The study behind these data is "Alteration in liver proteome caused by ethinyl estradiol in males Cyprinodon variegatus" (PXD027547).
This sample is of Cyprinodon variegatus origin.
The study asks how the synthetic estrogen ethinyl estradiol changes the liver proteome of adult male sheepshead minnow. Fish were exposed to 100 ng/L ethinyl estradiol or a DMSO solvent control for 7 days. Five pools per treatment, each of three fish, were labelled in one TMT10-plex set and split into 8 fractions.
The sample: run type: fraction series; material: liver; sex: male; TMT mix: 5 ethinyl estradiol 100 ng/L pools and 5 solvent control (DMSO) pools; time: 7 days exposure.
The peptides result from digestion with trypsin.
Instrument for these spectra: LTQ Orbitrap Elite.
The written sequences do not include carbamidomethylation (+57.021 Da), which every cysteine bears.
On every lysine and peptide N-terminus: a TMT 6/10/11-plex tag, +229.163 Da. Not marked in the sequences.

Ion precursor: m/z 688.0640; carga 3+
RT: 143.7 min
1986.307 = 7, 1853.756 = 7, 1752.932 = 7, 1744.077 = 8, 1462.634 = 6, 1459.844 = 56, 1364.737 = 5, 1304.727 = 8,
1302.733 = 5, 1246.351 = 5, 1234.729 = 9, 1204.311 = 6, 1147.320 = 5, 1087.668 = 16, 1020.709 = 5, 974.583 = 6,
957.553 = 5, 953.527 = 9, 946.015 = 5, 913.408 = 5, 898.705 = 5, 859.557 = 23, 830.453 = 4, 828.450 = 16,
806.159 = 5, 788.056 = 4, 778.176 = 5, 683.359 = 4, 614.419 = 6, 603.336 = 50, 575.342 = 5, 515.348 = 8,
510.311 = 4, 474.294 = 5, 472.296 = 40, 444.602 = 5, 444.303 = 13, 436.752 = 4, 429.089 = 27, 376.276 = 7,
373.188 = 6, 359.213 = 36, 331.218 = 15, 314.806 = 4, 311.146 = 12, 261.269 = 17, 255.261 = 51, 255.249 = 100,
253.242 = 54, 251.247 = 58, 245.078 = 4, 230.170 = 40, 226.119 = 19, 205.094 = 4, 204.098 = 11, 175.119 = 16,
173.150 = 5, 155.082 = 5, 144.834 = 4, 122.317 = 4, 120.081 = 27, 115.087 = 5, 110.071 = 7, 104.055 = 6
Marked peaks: 120.08 [F immonium]; 175.12 [y(1)+]; 230.17 [whole tag]; 331.22 [a(1)+]; 359.21 [b(1)+]; 373.19 [internal PQF]; 444.30 [a(2)+]; 472.30 [b(2)+]; 515.35 [y(2)-NH3+]; 575.34 [a(3)+]; 603.34 [b(3)+]; 614.42 [y(3)-NH3+]; 828.45 [b(5)+]; 859.56 [y(5)+]; 957.55 [y(6)-NH3+]; 974.58 [y(6)+]; 1087.67 [y(7)+]; 1234.73 [y(8)+]; 1459.84 [y(10)+]
Putative peptide: EIMPQFLDEVVKR [near certain]
Formula: C88[13C]8H158N20[15N]2O25S
Calculated mass: 2061.1698 Da
Cleavages seen: 8 of 12
Protein: Aldehyde dehydrogenase 9 family, member A1a, tandem duplicate 2 (A0A3Q2CWT6)
Order not fixed by the main ion series: P4-Q5, E9-K12